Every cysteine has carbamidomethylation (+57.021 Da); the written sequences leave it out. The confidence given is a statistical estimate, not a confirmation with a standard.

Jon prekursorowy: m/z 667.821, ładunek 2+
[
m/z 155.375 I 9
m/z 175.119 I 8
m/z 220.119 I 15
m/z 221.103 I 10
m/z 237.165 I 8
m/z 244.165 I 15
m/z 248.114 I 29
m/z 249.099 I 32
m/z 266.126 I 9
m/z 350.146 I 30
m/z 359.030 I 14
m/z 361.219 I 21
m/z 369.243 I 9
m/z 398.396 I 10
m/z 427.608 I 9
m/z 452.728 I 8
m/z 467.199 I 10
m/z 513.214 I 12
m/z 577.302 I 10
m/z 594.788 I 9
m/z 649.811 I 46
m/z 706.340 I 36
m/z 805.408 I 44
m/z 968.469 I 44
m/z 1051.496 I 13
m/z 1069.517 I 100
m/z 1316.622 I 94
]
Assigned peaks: 175.119 = y1, 361.219 = y3, 577.302 = y5, 706.340 = y6, 805.408 = y7, 968.469 = y8, 1069.517 = y9, 266.126 = b2, 594.788 = y10-H2O²⁺, 248.114 = b2-H2O, 249.099 = b2-NH3, 350.146 = b3-NH3, 513.214 = b4-NH3
Top candidate: QHTYVETDSVR (99%)
Mods: none | Formula: C56H87N17O21 | Theoretical neutral mass: 1333.6262 Da | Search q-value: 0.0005 | Taxon: Drosophila melanogaster | Observed mass: 1333.627 Da | Order taken from the database: Q1-H2, T7-D8, S9-V10

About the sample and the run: The biological material was derived from Drosophila melanogaster. HA-tag immunoprecipitation from transfected S2 cells; SDS-PAGE, in-gel trypsin digestion, StageTip desalting; Easy-nLC 1200 C18 nanoLC, Orbitrap Fusion Lumos DDA with HCD; label-free quantification. Experimental condition: strain: S2 cell line; material: cells; extract: anti-HA immunoprecipitate, in-gel digest. For digestion, trypsin was used. Instrument: Orbitrap Fusion Lumos. Where isotope peaks gave a fragment's charge, it was converted to its singly charged m/z.